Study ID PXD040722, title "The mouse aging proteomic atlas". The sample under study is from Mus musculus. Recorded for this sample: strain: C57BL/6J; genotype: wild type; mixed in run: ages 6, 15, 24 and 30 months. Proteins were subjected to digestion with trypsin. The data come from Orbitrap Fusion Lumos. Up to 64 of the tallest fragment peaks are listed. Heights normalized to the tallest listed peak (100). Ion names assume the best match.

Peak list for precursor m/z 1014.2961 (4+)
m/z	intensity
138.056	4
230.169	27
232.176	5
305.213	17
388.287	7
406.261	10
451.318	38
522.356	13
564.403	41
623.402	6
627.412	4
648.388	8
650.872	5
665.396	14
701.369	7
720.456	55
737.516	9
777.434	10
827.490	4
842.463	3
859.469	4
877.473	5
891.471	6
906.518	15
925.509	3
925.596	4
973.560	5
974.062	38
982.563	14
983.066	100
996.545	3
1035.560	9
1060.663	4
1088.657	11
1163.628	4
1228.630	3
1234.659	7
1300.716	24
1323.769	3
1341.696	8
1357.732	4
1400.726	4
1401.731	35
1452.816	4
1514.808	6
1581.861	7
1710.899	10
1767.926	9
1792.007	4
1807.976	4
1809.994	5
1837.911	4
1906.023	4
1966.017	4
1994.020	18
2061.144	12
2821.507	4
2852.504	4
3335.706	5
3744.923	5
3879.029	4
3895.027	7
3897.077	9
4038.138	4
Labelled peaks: 305.21: tag ion, 406.26: b1, 451.32: y1, 522.36: y2, 623.40: y3, 627.41: internal-PPK(+304.21), 648.39: b3, 720.46: y4, 777.43: b4, 827.49: internal-PPK(+304.21)AE, 891.47: b5, 906.52: y6, 925.51: y12-NH3^2, 1035.56: y7, 1163.63: y8, 1228.63: y18-NH3^2, 1234.66: y9, 1323.77: b6, 1452.82: b7, 1581.86: b8, 1710.90: b9, 1767.93: b10, 1966.02: a12, 1994.02: b12, 2061.14: y14
Match: (+304.21)-TLEENK(+304.21)EEEGPEPPK(+304.21)AEAQEGEPTAK(+304.21)
Assignment confidence: secure, 99%
PTMs: a TMTpro tag on the N-terminus, a TMTpro tag on K6, a TMTpro tag on K15 and a TMTpro tag on K26; Precursor mass error: +0.4 ppm; Explained intensity: 38%; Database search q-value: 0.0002; Protein match: Peptidyl-prolyl cis-trans isomerase E (Ppie, Q9QZH3); Protein positions: 109-134; Residues whose order the peaks leave open: L2-E3, P11-E12, P13-E17, G21-E22